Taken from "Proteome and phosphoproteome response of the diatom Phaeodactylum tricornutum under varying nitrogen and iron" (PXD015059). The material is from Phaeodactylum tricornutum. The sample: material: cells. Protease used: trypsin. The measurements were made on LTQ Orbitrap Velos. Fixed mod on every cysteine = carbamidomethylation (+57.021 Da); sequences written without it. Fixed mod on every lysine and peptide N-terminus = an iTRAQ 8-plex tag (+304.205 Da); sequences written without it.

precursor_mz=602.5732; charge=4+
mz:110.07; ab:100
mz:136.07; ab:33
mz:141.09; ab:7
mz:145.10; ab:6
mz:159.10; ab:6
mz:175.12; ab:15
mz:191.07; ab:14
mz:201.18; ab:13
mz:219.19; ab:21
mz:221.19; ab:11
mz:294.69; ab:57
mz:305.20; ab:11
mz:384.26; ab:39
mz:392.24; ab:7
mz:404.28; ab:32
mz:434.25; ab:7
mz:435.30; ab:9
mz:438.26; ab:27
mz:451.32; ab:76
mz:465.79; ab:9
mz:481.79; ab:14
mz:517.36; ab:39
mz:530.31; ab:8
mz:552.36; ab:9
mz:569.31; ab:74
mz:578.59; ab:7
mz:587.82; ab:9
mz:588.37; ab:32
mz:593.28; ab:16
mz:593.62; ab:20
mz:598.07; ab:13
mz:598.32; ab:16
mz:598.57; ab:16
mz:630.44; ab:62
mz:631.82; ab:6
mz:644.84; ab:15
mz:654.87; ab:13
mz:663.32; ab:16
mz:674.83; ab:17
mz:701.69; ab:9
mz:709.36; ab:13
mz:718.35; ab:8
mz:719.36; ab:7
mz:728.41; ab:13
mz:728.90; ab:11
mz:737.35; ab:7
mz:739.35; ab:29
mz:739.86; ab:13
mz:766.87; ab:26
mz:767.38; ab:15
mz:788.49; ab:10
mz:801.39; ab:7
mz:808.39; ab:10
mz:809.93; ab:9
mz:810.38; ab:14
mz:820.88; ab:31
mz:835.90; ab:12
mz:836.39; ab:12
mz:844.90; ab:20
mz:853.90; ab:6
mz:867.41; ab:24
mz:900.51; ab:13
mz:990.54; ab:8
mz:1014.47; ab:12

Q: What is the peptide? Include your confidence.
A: {"VLLHYEDNEDSSLHK": "secure, 99%"}

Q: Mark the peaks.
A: H immonium (110.07), Y immonium (136.07), y2²⁺ (294.69), b4²⁺ (384.26), b1 (404.28), y5²⁺ (438.26), y1 (451.32), b5²⁺ (465.79), b2 (517.36), b6²⁺ (530.31), b7²⁺ (587.82), y2 (588.37), y12³⁺ (593.28), y12³⁺+i (593.62), precursor-H2O⁴⁺ (598.07), precursor-NH3⁴⁺ (598.32), precursor-NH3⁴⁺+i (598.57), b3 (630.44), b8²⁺ (644.84), y9²⁺ (674.83), b9²⁺ (709.36), y10²⁺ (739.35), b10²⁺ (766.87), y4 (788.49), b11-H2O²⁺ (801.39), b11²⁺ (810.38), y11²⁺ (820.88), b12-H2O²⁺ (844.90), b12²⁺ (853.90), y6 (990.54)

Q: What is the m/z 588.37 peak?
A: The peak at m/z 588.37 belongs to y2, i.e. the last 2 residues (HK), charge 1+.

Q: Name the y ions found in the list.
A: y1, y2, y4, y5, y6, y9, y10, y11 and y12.

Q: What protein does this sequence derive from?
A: CHORD domain-containing protein (PTTT1_LOCUS38897, A0A8J9TTU7), residues 3 to 17.

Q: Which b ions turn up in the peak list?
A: b1, b2, b3, b4, b5, b6, b7, b8, b9, b10, b11 and b12.